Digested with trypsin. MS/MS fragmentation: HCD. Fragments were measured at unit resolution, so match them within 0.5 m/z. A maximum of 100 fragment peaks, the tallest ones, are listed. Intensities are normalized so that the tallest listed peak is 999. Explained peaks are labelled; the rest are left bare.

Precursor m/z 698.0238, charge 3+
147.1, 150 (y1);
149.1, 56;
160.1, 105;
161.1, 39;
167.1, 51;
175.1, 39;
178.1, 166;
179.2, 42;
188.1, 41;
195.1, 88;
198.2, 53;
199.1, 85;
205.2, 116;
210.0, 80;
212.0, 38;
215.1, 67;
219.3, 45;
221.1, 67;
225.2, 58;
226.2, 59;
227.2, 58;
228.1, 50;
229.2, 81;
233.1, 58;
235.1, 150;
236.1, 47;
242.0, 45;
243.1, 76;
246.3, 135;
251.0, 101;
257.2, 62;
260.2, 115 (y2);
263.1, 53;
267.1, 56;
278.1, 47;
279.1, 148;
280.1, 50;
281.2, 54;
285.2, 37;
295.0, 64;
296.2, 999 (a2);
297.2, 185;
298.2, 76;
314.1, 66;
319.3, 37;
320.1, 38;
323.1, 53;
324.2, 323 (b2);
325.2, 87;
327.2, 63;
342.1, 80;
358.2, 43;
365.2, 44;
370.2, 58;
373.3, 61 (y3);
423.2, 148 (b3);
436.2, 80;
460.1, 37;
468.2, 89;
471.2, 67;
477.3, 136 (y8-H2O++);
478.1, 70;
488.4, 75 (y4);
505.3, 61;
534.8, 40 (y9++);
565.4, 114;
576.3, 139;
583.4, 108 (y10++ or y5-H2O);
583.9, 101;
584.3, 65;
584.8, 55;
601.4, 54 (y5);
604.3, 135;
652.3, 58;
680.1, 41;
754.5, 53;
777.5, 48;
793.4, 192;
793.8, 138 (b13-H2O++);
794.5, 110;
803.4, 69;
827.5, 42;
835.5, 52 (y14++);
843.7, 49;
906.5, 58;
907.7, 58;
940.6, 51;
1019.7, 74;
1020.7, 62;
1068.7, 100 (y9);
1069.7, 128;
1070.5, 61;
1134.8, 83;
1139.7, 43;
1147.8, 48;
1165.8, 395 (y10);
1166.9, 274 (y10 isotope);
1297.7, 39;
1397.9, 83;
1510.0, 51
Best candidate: C(cam)YVYGFHPPQIEIDLLK
Est. probability: 99%
PTMs: carbamidomethylation on C1
Chemical formula: C99H146N22O26S
Monoisotopic mass: 2091.0499 Da
Precursor error: -0.2 ppm
Backbone bonds with an ion: 9 of 16
Measured neutral mass: 2091.050 Da
Order not fixed by the main ion series: C1-Y2, Y4-H7, P9-E12